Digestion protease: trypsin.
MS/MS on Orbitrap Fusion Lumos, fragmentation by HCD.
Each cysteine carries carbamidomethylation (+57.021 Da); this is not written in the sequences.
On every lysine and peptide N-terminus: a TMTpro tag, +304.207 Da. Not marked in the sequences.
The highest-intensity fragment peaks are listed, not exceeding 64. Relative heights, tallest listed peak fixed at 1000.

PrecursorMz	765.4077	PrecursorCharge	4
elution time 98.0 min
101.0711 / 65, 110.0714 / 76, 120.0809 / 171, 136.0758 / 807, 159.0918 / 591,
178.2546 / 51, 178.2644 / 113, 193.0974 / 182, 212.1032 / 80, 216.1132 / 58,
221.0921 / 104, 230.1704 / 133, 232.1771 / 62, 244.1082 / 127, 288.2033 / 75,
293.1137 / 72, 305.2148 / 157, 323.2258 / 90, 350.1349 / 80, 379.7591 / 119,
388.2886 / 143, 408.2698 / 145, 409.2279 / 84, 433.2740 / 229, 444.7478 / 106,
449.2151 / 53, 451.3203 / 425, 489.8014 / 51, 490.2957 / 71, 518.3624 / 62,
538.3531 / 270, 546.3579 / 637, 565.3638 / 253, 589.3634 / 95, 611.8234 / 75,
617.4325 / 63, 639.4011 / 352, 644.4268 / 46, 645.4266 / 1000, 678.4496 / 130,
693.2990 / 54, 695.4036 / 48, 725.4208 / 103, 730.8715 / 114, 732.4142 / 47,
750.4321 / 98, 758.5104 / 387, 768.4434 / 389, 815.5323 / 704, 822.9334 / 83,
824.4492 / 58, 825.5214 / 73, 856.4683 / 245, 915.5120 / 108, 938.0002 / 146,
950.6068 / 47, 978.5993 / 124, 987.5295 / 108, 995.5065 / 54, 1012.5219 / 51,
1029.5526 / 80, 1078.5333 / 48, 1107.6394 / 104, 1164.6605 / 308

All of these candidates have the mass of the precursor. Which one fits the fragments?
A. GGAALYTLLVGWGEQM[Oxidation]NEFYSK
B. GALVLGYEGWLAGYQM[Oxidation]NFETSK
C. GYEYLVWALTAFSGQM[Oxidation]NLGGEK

It's B: GALVLGYEGWLAGYQM[Oxidation]NFETSK. Ion matches (b and y): 3 for A, 14 for B and 2 for C.

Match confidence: 90%
Ion assignments: 451.3203 (y1); 538.3531 (y2); 639.4011 (y3); 768.4434 (y4); 915.5120 (y5); 1029.5526 (y6); 433.2740 (b2); 546.3579 (b3); 645.4266 (b4); 758.5104 (b5); 815.5323 (b6); 978.5993 (b7); 1107.6394 (b8); 1164.6605 (b9); 750.4321 (y4-H2O); 1012.5219 (y6-NH3); 518.3624 (a3); 617.4325 (a4); 950.6068 (a7); 193.0974 (int GY-CO); 216.1132 (int GW-CO); 221.0921 (int GY); 244.1082 (int GW); 293.1137 (int YE); 350.1349 (int GYE); 101.0711 (immonium Q); 120.0809 (immonium F); 136.0758 (immonium Y); 159.0918 (immonium W); 305.2148 (cleaved tag)